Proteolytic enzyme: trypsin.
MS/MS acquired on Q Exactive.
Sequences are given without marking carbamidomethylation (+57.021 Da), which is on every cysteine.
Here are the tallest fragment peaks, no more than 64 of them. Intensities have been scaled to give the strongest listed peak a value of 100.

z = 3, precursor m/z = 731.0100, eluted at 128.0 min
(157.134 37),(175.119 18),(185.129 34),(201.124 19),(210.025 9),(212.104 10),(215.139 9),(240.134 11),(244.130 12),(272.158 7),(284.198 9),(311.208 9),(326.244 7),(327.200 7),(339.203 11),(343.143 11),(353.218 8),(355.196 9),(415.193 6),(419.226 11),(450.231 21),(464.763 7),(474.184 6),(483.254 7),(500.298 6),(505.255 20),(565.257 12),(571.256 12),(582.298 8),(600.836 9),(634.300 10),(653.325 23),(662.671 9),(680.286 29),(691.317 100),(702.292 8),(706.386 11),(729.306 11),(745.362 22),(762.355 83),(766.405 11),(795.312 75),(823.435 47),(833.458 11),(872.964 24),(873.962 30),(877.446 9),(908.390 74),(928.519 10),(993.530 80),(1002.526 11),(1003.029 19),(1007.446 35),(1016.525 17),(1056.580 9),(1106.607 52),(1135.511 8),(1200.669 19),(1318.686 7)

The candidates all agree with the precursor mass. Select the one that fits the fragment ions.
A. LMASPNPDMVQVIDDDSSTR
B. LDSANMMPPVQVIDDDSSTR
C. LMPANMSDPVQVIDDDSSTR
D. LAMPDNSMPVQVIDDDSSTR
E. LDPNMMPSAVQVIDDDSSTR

Answer: E

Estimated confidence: 90%
Assigned peaks: 175.119: y1 | 201.124: a2 | 327.200: internal-VQV | 343.143: internal-PNM | 355.196: internal-PSAV | 450.231: y4 | 474.184: internal-PNMM | 483.254: internal-PSAVQ | 565.257: y5 | 571.256: b5 | 653.325: y12(2+) | 680.286: y6 | 702.292: b6 | 745.362: y14(2+) | 795.312: y7 | 908.390: y8 | 1007.446: y9 | 1135.511: y10
Another precursor seems to contribute: ALSNAATLKSELLLAGECLGR/3 at m/z 729.73, with 185.129: b2 | 272.158: b3 | 505.255: y4 | 634.300: y5 | 691.317: y6 | 762.355: y7